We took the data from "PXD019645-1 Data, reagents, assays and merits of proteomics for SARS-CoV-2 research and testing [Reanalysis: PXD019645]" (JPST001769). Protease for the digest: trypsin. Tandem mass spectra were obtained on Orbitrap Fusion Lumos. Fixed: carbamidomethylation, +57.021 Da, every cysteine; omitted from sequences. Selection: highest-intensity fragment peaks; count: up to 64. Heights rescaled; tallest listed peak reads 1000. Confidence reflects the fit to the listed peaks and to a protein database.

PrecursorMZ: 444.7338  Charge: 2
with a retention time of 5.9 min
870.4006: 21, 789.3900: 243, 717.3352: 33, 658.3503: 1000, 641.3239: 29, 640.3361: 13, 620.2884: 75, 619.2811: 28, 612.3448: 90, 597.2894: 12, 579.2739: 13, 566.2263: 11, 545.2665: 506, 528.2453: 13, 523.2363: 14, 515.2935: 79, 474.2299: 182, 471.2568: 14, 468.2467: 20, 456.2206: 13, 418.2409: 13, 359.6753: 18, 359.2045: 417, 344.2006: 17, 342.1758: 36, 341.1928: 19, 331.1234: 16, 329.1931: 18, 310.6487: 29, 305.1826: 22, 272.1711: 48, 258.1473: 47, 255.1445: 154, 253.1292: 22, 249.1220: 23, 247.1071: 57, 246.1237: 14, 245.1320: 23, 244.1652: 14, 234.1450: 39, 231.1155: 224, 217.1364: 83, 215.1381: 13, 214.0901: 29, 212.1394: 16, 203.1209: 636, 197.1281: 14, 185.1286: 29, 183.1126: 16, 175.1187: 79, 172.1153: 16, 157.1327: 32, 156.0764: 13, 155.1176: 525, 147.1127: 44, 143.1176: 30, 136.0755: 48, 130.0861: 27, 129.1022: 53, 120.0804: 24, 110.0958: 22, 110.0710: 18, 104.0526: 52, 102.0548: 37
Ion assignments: 175.1187 is y1 +R, 272.1711 is y2 +P, 359.2045 is y3 +S, 474.2299 is y4 +D, 545.2665 is y5 +A, 658.3503 is y6 +L, 789.3900 is y7 +M, 231.1155 is b2 +VM, 344.2006 is b3 +L, 255.1445 is y2-NH3, 341.1928 is y3-H2O, 342.1758 is y3-NH3, 456.2206 is y4-H2O, 528.2453 is y5-NH3, 640.3361 is y6-H2O, 641.3239 is y6-NH3, 203.1209 is a2, 157.1327 is int LA-CO, 185.1286 is int LA, 217.1364 is int ML-CO, 245.1320 is int ML, 104.0526 is imm. M
Best hit: VMLADSPR 99%
Modified residues: none
Chemical formula: C37H65N11O12S
Share of listed intensity explained: 69%
Bond coverage: 7 of 7
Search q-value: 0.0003